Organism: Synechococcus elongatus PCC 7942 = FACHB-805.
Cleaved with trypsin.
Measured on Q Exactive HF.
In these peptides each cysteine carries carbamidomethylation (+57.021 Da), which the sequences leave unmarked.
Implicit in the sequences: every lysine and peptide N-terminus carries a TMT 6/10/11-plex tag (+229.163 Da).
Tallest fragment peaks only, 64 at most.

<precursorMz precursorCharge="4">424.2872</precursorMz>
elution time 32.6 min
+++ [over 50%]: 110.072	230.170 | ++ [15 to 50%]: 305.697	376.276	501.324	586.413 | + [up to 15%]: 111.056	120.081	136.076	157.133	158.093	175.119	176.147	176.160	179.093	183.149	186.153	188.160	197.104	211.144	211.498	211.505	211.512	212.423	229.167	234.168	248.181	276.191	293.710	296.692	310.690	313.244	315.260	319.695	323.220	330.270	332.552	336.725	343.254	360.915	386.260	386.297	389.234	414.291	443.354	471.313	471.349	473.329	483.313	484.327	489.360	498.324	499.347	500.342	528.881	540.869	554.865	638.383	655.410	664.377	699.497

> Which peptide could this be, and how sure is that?
LASHKLPIK (prob. 0.99)

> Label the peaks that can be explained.
y1 376.276
y2 489.360
y3 586.413
y3(2+) 293.710
y4 699.497
y5(2+) 528.881
b1 343.254
b2 414.291
b3 501.324
b4 638.383
b4(2+) 319.695
b5(2+) 498.324
b5(3+) 332.552
b6(2+) 554.865
y2-H2O 471.349
b3-H2O 483.313
b4-H2O(2+) 310.690
a1 315.260
a2 386.297
a3 473.329
LP-CO internal 183.149
LP internal 211.144
imm H 110.072
cleaved tag 230.170